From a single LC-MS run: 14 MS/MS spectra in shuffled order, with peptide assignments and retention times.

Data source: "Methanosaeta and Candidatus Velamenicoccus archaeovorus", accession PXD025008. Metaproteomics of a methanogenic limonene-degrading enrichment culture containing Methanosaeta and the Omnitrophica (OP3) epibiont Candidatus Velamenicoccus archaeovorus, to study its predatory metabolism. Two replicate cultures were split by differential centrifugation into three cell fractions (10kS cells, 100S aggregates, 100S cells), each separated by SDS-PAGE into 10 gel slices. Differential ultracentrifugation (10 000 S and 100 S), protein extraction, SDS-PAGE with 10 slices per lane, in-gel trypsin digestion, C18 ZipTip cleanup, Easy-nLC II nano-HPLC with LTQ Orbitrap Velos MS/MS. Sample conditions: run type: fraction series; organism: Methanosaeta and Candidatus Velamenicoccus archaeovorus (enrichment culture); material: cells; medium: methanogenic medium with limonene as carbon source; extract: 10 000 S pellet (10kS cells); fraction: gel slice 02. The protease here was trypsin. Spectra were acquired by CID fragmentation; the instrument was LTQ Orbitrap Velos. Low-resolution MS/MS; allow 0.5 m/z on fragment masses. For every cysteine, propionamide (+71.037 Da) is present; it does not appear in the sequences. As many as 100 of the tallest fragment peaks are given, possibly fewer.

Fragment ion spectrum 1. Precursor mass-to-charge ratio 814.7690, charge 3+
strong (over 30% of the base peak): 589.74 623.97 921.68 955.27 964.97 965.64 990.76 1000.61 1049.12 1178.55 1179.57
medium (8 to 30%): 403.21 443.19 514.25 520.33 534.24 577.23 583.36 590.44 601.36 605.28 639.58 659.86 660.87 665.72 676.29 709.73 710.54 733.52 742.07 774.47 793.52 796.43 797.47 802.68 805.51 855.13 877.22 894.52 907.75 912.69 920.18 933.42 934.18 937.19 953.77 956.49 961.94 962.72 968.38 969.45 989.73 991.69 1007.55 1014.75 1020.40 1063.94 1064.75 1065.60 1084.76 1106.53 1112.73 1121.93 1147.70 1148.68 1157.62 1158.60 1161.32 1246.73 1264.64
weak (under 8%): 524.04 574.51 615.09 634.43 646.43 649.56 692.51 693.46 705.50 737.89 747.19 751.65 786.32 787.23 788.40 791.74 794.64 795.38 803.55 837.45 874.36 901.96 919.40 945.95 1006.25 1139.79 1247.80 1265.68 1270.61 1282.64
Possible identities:
1. SILEASPLPVGTVPIYEAAMGAQK [99%]
Peaks accounted for: 403.21 y4; 534.24 y5; 605.28 y6; 676.29 y7; 805.51 y8; 968.38 y9; 1178.55 y11; 589.74 y11++; 639.58 y12++; 921.68 y18++; 964.97 y19++; 1000.61 y20++; 1121.93 y22++; 443.19 b4; 514.25 b5; 601.36 b6; 1007.55 b10; 1264.64 b13; 737.89 b15++; 955.27 b19++; 1049.12 b21++; 1084.76 b22++; 788.40 y8-NH3; 793.52 b8-H2O; 574.51 b12-H2O++; 623.97 b13-H2O++; 1139.79 b23-H2O++; 583.36 b12++ or b6-H2O; 794.64 b8-H2O 13C; 969.45 y9 13C; 1179.57 y11 13C; 1265.68 b13 13C
RT (min): 72.9

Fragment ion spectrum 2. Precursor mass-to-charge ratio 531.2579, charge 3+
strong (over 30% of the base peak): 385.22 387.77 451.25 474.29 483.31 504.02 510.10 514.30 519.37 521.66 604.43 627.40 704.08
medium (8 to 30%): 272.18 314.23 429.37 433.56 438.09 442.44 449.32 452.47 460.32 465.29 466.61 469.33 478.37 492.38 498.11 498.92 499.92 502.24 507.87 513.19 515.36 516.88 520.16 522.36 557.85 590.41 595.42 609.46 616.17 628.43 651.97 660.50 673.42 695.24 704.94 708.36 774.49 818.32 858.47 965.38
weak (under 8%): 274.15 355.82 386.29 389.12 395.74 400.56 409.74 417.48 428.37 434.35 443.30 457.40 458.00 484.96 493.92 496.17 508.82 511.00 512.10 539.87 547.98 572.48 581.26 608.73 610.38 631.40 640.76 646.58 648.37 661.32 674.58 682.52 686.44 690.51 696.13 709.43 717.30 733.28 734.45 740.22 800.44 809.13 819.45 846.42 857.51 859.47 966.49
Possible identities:
1. IDHM[Oxidation]FGTM[Oxidation]IEIPR [99%]
Peaks accounted for: 272.18 y2; 385.22 y3; 514.30 y4; 627.40 y5; 314.23 y5++; 774.49 y6; 387.77 y6++; 438.09 y7++; 466.61 y8++; 682.52 y11++; 513.19 b4; 717.30 b6; 818.32 b7; 965.38 b8; 483.31 b8++; 604.43 b10++; 474.29 b8-H2O++; 595.42 b10-H2O++; 651.97 b11-H2O++; 386.29 y3 13C; 515.36 y4 13C; 628.43 y5 13C; 819.45 b7 13C; 966.49 b8 13C
RT (min): 43.3

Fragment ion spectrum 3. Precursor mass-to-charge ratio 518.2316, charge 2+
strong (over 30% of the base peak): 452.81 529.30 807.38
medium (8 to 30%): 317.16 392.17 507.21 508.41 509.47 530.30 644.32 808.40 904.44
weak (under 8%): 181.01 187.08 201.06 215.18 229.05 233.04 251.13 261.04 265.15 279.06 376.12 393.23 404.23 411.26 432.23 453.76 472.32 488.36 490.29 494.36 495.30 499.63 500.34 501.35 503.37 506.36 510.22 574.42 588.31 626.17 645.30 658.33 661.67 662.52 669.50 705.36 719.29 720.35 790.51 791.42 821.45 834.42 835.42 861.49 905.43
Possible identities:
1. MPYDPDAAR [99%]
Peaks accounted for: 317.16 y3; 529.30 y5; 265.15 y5++; 644.32 y6; 807.38 y7; 404.23 y7++; 904.44 y8; 452.81 y8++; 392.17 b3; 507.21 b4; 719.29 b6; 201.06 a2; 509.47 p-H2O++; 393.23 b3 13C; 508.41 b4 13C; 530.30 y5 13C; 645.30 y6 13C; 720.35 b6 13C; 808.40 y7 13C; 905.43 y8 13C
RT (min): 26.2

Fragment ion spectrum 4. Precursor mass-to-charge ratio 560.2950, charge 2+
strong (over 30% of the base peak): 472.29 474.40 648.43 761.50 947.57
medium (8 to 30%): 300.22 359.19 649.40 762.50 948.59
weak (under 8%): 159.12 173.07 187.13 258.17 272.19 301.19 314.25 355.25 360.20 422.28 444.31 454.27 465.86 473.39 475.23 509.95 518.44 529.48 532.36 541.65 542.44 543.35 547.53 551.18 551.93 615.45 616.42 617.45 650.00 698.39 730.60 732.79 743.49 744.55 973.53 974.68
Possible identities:
1. TAWLPEFQK [99%]
Peaks accounted for: 422.28 y3; 648.43 y5; 761.50 y6; 947.57 y7; 474.40 y7++; 173.07 b2; 359.19 b3; 472.29 b4; 698.39 b6; 973.53 b8; 454.27 b4-H2O; 444.31 a4; 360.20 b3 13C; 473.39 b4 13C; 649.40 y5 13C; 762.50 y6 13C; 948.59 y7 13C; 974.68 b8 13C
RT (min): 52.8

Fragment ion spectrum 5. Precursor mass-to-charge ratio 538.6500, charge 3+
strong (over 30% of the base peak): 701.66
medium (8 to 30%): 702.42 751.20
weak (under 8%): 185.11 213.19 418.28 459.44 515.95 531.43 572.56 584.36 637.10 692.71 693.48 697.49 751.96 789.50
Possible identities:
1. LVEEIIKEELSALK [99%]
Peaks accounted for: 418.28 y4; 531.43 y5; 789.50 y7; 459.44 y8++; 515.95 y9++; 572.56 y10++; 637.10 y11++; 701.66 y12++; 751.20 y13++; 213.19 b2; 584.36 b5; 697.49 b6; 185.11 a2
RT (min): 74.1

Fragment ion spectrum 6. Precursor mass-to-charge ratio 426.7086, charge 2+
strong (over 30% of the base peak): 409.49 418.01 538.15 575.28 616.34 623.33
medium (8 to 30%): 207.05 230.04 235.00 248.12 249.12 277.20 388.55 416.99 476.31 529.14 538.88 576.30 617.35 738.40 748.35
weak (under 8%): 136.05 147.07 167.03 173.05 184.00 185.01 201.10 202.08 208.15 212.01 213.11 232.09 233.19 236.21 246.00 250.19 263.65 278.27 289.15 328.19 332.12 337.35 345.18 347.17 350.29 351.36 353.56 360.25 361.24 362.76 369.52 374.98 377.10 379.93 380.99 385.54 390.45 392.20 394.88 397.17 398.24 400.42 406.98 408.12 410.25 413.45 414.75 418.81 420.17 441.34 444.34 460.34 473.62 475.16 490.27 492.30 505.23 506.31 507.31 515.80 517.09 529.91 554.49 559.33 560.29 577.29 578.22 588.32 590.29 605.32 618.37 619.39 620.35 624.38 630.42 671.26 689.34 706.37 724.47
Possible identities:
1. NDFDLTK [99%]
Peaks accounted for: 147.07 y1; 248.12 y2; 361.24 y3; 476.31 y4; 623.33 y5; 738.40 y6; 230.04 b2; 377.10 b3; 706.37 b6; 212.01 b2-H2O; 475.16 b4-NH3; 202.08 a2; 418.01 p-H2O++; 624.38 y5 13C
RT (min): 30.5

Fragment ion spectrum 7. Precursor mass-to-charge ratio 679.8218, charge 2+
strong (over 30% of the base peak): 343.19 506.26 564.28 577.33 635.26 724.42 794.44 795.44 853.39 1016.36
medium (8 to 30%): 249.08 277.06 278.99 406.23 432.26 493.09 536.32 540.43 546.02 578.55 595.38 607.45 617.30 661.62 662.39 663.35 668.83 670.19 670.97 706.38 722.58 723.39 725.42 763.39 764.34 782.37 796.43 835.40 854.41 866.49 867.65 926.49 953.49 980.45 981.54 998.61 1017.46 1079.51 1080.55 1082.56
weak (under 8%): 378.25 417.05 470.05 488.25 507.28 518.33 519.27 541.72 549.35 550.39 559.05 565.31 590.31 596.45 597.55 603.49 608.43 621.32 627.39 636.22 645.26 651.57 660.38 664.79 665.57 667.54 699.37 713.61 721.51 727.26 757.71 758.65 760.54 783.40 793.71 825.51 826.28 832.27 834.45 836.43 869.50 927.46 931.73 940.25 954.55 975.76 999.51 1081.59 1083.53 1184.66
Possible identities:
1. FEESAAFAYPAR [99%]
Peaks accounted for: 343.19 y3; 506.26 y4; 577.33 y5; 724.42 y6; 795.44 y7; 866.49 y8; 953.49 y9; 1082.56 y10; 277.06 b2; 406.23 b3; 493.09 b4; 564.28 b5; 635.26 b6; 782.37 b7; 853.39 b8; 1016.36 b9; 1184.66 b11; 488.25 y4-H2O; 617.30 b6-H2O; 764.34 b7-H2O; 835.40 b8-H2O; 249.08 a2; 378.25 a3; 536.32 a5; 670.97 p-H2O++; 507.28 y4 13C; 565.31 b5 13C; 636.22 b6 13C; 725.42 y6 13C; 783.40 b7 13C; 796.43 y7 13C; 836.43 b8-H2O 13C; 854.41 b8 13C; 867.65 y8 13C; 954.55 y9 13C; 1017.46 b9 13C; 1083.53 y10 13C
RT (min): 42.5

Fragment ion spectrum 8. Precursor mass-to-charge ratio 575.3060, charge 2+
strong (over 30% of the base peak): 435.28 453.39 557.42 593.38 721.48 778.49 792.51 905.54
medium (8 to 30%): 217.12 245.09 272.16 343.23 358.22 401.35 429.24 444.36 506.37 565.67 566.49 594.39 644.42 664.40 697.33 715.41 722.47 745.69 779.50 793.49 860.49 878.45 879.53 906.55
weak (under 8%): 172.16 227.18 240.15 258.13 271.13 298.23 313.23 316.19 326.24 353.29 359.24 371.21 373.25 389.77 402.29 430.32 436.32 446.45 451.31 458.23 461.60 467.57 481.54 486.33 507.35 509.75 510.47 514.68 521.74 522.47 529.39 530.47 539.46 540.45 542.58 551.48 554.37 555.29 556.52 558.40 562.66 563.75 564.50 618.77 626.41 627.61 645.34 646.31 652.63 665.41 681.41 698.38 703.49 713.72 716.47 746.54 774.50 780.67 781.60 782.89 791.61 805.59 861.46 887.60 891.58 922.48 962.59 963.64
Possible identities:
1. MILAGASAYPR [99%]
Peaks accounted for: 272.16 y2; 435.28 y3; 506.37 y4; 593.38 y5; 664.40 y6; 721.48 y7; 792.51 y8; 905.54 y9; 453.39 y9++; 245.09 b2; 358.22 b3; 429.24 b4; 486.33 b5; 557.42 b6; 644.42 b7; 715.41 b8; 878.45 b9; 703.49 y7-H2O; 774.50 y8-H2O; 887.60 y9-H2O; 444.36 y9-H2O++; 227.18 b2-H2O; 626.41 b7-H2O; 697.33 b8-H2O; 860.49 b9-H2O; 217.12 a2; 401.35 a4; 566.49 p-H2O++; 359.24 b3 13C; 430.32 b4 13C; 436.32 y3 13C; 507.35 y4 13C; 558.40 b6 13C; 594.39 y5 13C; 645.34 b7 13C; 665.41 y6 13C; 698.38 b8-H2O 13C; 716.47 b8 13C; 722.47 y7 13C; 793.49 y8 13C; 861.46 b9-H2O 13C; 879.53 b9 13C; 906.55 y9 13C
RT (min): 36.7

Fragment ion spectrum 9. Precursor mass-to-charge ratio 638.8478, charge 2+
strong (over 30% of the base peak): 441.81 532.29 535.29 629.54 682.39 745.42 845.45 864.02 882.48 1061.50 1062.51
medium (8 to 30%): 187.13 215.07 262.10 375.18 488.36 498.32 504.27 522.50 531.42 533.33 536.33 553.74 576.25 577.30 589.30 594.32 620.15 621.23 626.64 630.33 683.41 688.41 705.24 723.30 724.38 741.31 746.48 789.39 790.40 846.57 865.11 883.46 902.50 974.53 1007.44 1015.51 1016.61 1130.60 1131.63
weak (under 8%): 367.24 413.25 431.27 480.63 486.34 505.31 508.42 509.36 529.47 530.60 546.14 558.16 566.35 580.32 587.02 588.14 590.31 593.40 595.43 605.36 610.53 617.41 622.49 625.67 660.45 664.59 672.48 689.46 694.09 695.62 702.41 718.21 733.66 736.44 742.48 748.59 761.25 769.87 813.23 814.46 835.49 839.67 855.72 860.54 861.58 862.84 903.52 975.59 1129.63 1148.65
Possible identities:
1. [Gln->pyro-Glu]-QGIIHGAELLDK [99%]
Peaks accounted for: 262.10 y2; 375.18 y3; 488.36 y4; 617.41 y5; 688.41 y6; 745.42 y7; 882.48 y8; 441.81 y8++; 498.32 y9++; 532.29 b5; 589.30 b6; 660.45 b7; 789.39 b8; 902.50 b9; 1015.51 b10; 1130.60 b11; 1148.65 y11-NH3; 367.24 a4; 504.27 a5; 629.54 p-H2O++; 533.33 b5 13C; 590.31 b6 13C; 689.46 y6 13C; 746.48 y7 13C; 790.40 b8 13C; 883.46 y8 13C; 903.52 b9 13C; 1016.61 b10 13C; 1131.63 b11 13C
RT (min): 49.5

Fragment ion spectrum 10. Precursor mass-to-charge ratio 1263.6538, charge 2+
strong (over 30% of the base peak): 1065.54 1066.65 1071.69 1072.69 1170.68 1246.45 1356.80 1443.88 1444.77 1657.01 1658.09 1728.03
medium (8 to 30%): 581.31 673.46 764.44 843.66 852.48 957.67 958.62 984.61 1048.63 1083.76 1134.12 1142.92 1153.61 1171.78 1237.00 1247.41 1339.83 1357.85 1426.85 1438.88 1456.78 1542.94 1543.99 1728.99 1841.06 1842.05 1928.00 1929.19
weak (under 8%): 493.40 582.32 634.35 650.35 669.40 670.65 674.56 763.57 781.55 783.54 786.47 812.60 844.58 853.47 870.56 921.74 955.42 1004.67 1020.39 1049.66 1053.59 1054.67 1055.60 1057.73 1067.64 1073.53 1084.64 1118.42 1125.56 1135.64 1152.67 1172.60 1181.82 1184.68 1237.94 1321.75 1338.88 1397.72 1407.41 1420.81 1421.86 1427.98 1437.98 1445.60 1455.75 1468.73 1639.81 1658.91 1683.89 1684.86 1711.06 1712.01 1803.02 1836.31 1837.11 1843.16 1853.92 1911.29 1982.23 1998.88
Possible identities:
1. EIGNNASLANVSWVNNGLGQIDIK [99%]
Peaks accounted for: 673.46 y6; 786.47 y7; 843.66 y8; 957.67 y9; 1071.69 y10; 1356.80 y12; 1443.88 y13; 1542.94 y14; 1657.01 y15; 1728.03 y16; 1841.06 y17; 1928.00 y18; 1142.92 y22++; 870.56 b9; 984.61 b10; 1083.76 b11; 1455.75 b14; 1683.89 b16; 1853.92 b18; 1053.59 y10-H2O; 1054.67 y10-NH3; 1426.85 y13-NH3; 1711.06 y16-NH3; 1982.23 y19-NH3; 581.31 b6-H2O; 669.40 b7-NH3; 781.55 b8-H2O; 852.48 b9-H2O; 1065.54 b11-H2O; 1153.61 b12-NH3; 1438.88 b14-NH3; 1170.68 b12 or y11; 1339.83 y12-NH3 or b13-NH3; 674.56 y6 13C; 844.58 y8 13C; 958.62 y9 13C; 1072.69 y10 13C; 1084.64 b11 13C; 1357.85 y12 13C; 1427.98 y13-NH3 13C; 1444.77 y13 13C; 1543.99 y14 13C; 1658.09 y15 13C; 1684.86 b16 13C; 1712.01 y16-NH3 13C; 1728.99 y16 13C; 1842.05 y17 13C; 1929.19 y18 13C
RT (min): 68.1

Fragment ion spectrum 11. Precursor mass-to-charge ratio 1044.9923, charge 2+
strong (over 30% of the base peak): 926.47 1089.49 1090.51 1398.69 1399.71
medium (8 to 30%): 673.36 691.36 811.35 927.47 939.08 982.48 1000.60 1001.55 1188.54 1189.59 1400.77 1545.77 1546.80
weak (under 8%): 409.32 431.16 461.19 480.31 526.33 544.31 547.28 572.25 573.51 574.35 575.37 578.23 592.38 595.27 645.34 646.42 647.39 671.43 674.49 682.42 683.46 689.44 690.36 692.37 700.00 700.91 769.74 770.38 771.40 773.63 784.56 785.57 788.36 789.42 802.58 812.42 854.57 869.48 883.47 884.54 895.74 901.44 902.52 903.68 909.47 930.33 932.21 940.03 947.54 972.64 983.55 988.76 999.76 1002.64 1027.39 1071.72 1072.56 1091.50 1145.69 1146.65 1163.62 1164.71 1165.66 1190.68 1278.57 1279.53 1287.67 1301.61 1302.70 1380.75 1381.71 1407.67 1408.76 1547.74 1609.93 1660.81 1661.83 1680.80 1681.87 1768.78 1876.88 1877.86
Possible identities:
1. IVSEDFPLVYDESDASFR [99%]
Peaks accounted for: 409.32 y3; 480.31 y4; 595.27 y5; 682.42 y6; 811.35 y7; 926.47 y8; 1089.49 y9; 1188.54 y10; 1301.61 y11; 1398.69 y12; 700.00 y12++; 1545.77 y13; 773.63 y13++; 1660.81 y14; 1876.88 y16; 939.08 y16++; 544.31 b5; 691.36 b6; 788.36 b7; 901.44 b8; 1000.60 b9; 1163.62 b10; 1278.57 b11; 1407.67 b12; 1680.80 b15; 578.23 y5-NH3; 1380.75 y12-H2O; 1381.71 y12-NH3; 526.33 b5-H2O; 673.36 b6-H2O; 770.38 b7-H2O; 883.47 b8-H2O; 982.48 b9-H2O; 1145.69 b10-H2O; 972.64 a9; 674.49 b6-H2O 13C; 683.46 y6 13C; 692.37 b6 13C; 771.40 b7-H2O 13C; 789.42 b7 13C; 812.42 y7 13C; 884.54 b8-H2O 13C; 902.52 b8 13C; 927.47 y8 13C; 1001.55 b9 13C; 1090.51 y9 13C; 1146.65 b10-H2O 13C; 1164.71 b10 13C; 1189.59 y10 13C; 1279.53 b11 13C; 1302.70 y11 13C; 1399.71 y12 13C; 1546.80 y13 13C; 1661.83 y14 13C; 1681.87 b15 13C; 1877.86 y16 13C
RT (min): 66.0

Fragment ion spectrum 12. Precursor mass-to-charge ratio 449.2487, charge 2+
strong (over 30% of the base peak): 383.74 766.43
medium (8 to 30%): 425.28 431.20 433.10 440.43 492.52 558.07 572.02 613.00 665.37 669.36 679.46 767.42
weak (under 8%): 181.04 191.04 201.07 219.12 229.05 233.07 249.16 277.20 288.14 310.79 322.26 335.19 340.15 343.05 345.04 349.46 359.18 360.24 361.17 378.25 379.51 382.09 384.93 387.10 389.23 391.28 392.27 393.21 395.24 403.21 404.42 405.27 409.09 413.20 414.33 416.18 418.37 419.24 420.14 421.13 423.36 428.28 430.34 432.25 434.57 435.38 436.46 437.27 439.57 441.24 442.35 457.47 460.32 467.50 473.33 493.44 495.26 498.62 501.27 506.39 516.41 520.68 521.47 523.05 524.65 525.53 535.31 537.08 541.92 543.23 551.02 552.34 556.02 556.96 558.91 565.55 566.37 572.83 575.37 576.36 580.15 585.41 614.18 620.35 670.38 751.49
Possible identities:
1. MPYIFVK [90%]
Peaks accounted for: 393.21 y3; 506.39 y4; 669.36 y5; 766.43 y6; 383.74 y6++; 392.27 b3; 751.49 b6; 201.07 a2; 440.43 p-H2O++; 670.38 y5 13C; 767.42 y6 13C
RT (min): 46.6

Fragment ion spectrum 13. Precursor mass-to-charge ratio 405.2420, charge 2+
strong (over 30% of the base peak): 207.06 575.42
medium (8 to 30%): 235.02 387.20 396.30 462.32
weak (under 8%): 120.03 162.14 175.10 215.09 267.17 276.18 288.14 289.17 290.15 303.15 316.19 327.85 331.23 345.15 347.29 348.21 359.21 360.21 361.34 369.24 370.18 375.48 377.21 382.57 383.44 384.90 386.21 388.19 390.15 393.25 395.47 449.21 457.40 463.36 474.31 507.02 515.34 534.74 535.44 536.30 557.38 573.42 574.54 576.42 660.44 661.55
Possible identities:
1. SFITTLK [85%]
Peaks accounted for: 361.34 y3; 462.32 y4; 575.42 y5; 235.02 b2; 348.21 b3; 207.06 a2; 396.30 p-H2O++; 463.36 y4 13C; 576.42 y5 13C
RT (min): 35.7

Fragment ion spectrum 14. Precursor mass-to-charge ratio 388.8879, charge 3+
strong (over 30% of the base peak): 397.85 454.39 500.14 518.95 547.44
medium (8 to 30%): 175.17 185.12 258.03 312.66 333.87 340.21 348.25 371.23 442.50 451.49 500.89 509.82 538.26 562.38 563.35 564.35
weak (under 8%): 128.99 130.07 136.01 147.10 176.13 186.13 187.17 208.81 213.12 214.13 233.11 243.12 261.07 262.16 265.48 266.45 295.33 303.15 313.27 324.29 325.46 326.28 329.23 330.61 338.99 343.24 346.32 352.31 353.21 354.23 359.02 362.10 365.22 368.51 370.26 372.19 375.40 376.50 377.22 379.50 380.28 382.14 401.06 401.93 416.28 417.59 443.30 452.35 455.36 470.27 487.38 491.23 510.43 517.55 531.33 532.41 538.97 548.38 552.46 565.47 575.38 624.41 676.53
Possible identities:
1. AGEIVAHAIQR [99%]
Peaks accounted for: 175.17 y1; 303.15 y2; 416.28 y3; 487.38 y4; 312.66 y5++; 348.25 y6++; 397.85 y7++; 454.39 y8++; 518.95 y9++; 547.44 y10++; 128.99 b2; 258.03 b3; 371.23 b4; 509.82 y9-H2O++; 538.26 y10-H2O++; 353.21 b4-H2O; 372.19 b4 13C
RT (min): 25.1